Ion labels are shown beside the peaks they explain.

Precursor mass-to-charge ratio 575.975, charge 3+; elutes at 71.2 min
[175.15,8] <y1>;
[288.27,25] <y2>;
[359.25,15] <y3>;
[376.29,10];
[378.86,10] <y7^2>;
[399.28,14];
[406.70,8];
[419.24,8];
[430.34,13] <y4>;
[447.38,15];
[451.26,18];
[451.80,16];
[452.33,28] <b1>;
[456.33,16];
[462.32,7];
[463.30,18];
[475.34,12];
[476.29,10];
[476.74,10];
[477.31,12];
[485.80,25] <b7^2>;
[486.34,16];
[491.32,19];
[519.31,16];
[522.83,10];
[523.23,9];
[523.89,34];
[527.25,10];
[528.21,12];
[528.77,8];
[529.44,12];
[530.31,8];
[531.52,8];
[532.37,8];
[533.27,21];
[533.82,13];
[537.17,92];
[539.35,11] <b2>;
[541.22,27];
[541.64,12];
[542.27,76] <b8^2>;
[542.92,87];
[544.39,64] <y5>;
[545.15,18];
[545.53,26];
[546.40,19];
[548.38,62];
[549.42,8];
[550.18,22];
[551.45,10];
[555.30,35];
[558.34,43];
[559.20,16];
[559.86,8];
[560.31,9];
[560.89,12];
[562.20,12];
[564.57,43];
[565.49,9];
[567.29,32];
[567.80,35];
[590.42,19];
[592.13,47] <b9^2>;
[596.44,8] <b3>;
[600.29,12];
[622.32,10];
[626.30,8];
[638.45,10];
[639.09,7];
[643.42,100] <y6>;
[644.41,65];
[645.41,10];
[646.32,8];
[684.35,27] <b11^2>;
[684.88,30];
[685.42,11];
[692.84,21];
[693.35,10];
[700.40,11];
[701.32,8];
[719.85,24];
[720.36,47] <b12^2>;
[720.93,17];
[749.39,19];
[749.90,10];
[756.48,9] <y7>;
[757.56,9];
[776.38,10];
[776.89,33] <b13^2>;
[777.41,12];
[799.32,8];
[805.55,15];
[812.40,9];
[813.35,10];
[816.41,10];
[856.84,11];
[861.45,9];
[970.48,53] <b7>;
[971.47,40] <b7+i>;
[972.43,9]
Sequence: (+304.21)-FSGSDGDIVNAAIR
Conf.: probable
Calculated monoisotopic mass: 1724.9018 Da
Intensity explained: 31%
Bond coverage: 10 of 13
Taxon: Streptomyces formicae
Precursor neutral mass: 1724.903 Da
Specificity: one end was not made by the enzyme
Order taken from the database: S4-D7

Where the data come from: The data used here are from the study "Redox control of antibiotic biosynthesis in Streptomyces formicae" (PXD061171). Species: Streptomyces formicae. The study examines how the formicamycin biosynthetic gene cluster in Streptomyces formicae is regulated by its pathway-specific regulators, including the redox-sensitive MarR-family repressor ForJ. Whole-cell proteomics compared wild type with a forJ deletion mutant grown on solid medium, using TMT16plex multiplexing with high-pH reversed-phase fractionation. Recorded for this sample: material: whole-cell biomass; medium: SFM agar; time: 5 days growth. The digesting enzyme was trypsin. Acquisition: CID on Orbitrap Eclipse. MS2 resolution: low (0.5 m/z tolerance).